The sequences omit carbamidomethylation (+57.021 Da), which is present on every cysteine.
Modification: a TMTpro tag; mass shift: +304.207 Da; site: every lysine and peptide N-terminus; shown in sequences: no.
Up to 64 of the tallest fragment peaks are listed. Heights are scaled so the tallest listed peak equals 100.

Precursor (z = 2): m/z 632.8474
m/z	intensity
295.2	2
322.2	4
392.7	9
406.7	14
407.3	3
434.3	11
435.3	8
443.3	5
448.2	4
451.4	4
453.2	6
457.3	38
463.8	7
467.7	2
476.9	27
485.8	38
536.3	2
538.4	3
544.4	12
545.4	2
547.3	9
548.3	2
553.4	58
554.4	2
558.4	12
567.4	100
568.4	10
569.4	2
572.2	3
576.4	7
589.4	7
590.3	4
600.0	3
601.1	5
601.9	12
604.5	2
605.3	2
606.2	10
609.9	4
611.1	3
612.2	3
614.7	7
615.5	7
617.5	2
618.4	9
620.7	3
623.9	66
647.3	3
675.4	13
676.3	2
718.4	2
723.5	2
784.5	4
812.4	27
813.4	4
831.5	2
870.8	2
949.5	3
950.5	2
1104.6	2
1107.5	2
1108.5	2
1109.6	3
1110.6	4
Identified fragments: y2 +YL 295.2 | y4 +TG 453.2 | y6 +GH 647.3 | y8 +LA 831.5 | b1 +E 434.3 | b2 +L 547.3 | b3 +A 618.4 | b4 +G 675.4 | b5 +H 812.4 | b6(2+) +T 457.3 | b7(2+) +G 485.8 | b8(2+) +Y 567.4 | b7-18(2+) 476.9 | b8-18(2+) 558.4 | a5 784.5 | parent-18(2+) 623.9 | b2 13C 548.3 | b4 13C 676.3
Peptide matches:
1. ELAGHTGYL: 99%
Mods: only the fixed ones
Mass error: +1.5 ppm
Bonds covered: 8 of 8
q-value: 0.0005
Protein: Guanine nucleotide-binding protein G(I)/G(S)/G(T) subunit beta-1 (GNB1, P62873)
Taxon: Homo sapiens
Observed mass: 1263.680 Da
Cleavage: one end was not made by the enzyme

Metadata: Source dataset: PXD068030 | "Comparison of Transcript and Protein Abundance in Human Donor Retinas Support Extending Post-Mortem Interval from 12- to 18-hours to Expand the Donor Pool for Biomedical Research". Source organism: Homo sapiens. Sample conditions: material: retina (macular punch inferior to fovea); mixed in multiplex: post-mortem interval 12 h and 18 h, 7 donors; fraction: high pH fraction 21% acetonitrile. Proteins were proteolysed with trypsin. The peptide ions were fragmented by CID; the mass spectrometer was Orbitrap Eclipse. Low-resolution MS/MS; allow 0.5 m/z on fragment masses.